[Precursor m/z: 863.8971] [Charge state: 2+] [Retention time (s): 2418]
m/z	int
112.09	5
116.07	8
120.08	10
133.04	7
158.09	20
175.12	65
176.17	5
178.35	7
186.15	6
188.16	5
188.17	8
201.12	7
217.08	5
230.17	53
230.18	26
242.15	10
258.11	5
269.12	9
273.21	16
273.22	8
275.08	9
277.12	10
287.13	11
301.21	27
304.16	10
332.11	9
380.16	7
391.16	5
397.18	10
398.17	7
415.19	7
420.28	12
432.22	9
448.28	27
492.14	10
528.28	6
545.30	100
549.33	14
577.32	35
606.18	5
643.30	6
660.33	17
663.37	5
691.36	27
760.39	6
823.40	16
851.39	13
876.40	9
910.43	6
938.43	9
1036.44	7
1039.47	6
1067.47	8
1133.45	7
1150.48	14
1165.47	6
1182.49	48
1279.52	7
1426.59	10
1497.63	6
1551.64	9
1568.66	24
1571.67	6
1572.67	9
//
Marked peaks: {"y1+ +R": 175.12, "y2+ +E": 304.16, "y3+ +Q": 432.22, "y4+ +L": 545.30, "y5+ +D": 660.33, "y7+ +SE": 876.40, "y8+ +C(cam)": 1036.44, "y9+ +N": 1150.48, "y10+ +E": 1279.52, "y11+ +F": 1426.59, "b1+ +(tmt)-A": 301.21, "b2+ +F": 448.28, "b3+ +E": 577.32, "b4+ +N": 691.36, "b5+ +C(cam)": 851.39, "b6+ +S": 938.43, "b7+ +E": 1067.47, "b8+ +D": 1182.49, "y1-NH3+": 158.09, "y2-NH3+": 287.13, "y3-NH3+": 415.19, "y4-NH3+": 528.28, "y5-NH3+": 643.30, "y9-NH3+": 1133.45, "b8-NH3+": 1165.47, "a1+": 273.21, "a2+": 420.28, "a3+": 549.33, "a4+": 663.37, "a5+": 823.40, "a6+": 910.43, "a7+": 1039.47, "int(SE)": 217.08, "int(LQ)": 242.15, "int(QE)": 258.11, "int(NC(cam))": 275.08, "int(FE)": 277.12, "int(SED)": 332.11, "int(FEN)": 391.16, "int(C(cam)SED)": 492.14, "imm. R-NH3": 112.09, "imm. F": 120.08, "imm. C(cam)": 133.04, "cleaved tag": 230.17}
Sequences that fit:
#1 (tmt)-AFENC(cam)SEDLQER - 0.99
Elemental formula: C68[13C]4H112N19[15N]O27S; Calculated mass: 1725.7831 Da; Mass error: -2.0 ppm; Explained intensity: 80%; Bond coverage: 11 of 11; Protein's organism: Homo sapiens; Neutral mass: 1725.780 Da; Order not shown by the fragments: none

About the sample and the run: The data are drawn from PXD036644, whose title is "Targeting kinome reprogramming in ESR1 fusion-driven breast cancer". Species in the dataset: Homo sapiens and Mus musculus. Experimental condition: material: patient-derived xenograft tumor; clinical group: ER-positive breast cancer; fraction: 05. Enzyme used for proteolysis: trypsin. The fragmentation method was HCD, and the measurements were made on LTQ Orbitrap.